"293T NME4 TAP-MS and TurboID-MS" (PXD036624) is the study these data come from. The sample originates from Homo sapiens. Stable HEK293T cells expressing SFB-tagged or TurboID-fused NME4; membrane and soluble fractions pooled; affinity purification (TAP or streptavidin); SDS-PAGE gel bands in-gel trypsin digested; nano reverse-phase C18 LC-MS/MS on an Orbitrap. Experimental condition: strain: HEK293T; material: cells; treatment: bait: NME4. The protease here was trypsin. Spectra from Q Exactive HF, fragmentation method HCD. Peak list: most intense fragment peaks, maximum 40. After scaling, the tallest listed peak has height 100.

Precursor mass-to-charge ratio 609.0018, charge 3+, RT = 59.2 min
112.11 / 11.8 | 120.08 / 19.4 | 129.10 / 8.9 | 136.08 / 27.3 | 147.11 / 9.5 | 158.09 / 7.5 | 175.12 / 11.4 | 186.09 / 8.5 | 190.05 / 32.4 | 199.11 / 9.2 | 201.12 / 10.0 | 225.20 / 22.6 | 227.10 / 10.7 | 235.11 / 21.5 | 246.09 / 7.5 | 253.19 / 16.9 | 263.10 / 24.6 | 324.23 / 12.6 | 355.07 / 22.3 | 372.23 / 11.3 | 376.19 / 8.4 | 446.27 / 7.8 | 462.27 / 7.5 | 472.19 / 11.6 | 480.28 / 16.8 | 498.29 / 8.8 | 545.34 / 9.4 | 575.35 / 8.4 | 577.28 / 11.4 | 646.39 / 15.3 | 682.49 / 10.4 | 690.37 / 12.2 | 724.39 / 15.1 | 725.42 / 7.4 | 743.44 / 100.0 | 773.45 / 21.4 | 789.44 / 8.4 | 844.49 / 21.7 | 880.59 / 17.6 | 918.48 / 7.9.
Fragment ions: y1 +R 175.12 | y4 +SAL 446.27 | y5 +V 545.34 | y6 +T 646.39 | y7 +P 743.44 | y7^2 372.23 | b2 +(+26.02)-II 253.19 | b3 +A 324.23 | b5 +SS 498.29 | b7 +PE 724.39 | y1-NH3 158.09 | b5-H2O 480.28 | a1 112.11 | a2 225.20 | int. PT 199.11 | int. TV 201.12 | int. PE 227.10 | int. MN 246.09 | int. PEMN 472.19
Peptide call: (+26.02)-IIASSPEMNLPTVSALR
Reliability: high
Theoretical neutral mass: 1823.9815 Da
Mass error: +1.1 ppm
Explained intensity: 50%
Cleavages seen: 9 of 16
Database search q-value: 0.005
Protein match: Pyrroline-5-carboxylate reductase 2 (PYCR2, Q96C36)
Location: 30-46
Species: Homo sapiens
Stretches of unproven order: I1-I2, P6-E7, M8-L10, S14-L16